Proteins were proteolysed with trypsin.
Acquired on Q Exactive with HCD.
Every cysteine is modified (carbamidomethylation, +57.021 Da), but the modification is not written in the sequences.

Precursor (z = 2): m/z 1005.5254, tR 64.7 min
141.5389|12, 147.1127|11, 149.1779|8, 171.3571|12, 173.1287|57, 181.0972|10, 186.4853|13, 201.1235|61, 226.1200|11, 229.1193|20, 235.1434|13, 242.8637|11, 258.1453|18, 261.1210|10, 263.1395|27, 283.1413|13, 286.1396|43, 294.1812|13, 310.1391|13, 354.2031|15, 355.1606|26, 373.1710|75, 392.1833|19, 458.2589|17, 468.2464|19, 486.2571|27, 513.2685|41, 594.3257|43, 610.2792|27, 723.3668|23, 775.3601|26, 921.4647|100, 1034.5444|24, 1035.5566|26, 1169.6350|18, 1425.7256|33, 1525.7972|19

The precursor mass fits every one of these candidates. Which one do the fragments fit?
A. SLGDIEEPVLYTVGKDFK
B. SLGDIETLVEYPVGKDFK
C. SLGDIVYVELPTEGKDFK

The answer is C, SLGDIVYVELPTEGKDFK. Count of matched b and y ions: 8 for A, 7 for B and 11 for C.

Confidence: almost certain
Peak annotations:
m/z 147.1127: y1
m/z 294.1812: y2
m/z 594.3257: y5
m/z 723.3668: y6
m/z 921.4647: y8
m/z 1034.5444: y9
m/z 1425.7256: y12
m/z 201.1235: b2
m/z 258.1453: b3
m/z 373.1710: b4
m/z 486.2571: b5
m/z 392.1833: y3-NH3
m/z 355.1606: b4-H2O
m/z 468.2464: b5-H2O
m/z 173.1287: a2
m/z 458.2589: a5
m/z 229.1193: internal DI
m/z 235.1434: internal VY-CO
m/z 263.1395: internal VY
m/z 286.1396: internal LGD
m/z 513.2685: internal PTEGK
m/z 1035.5566: y9 M+1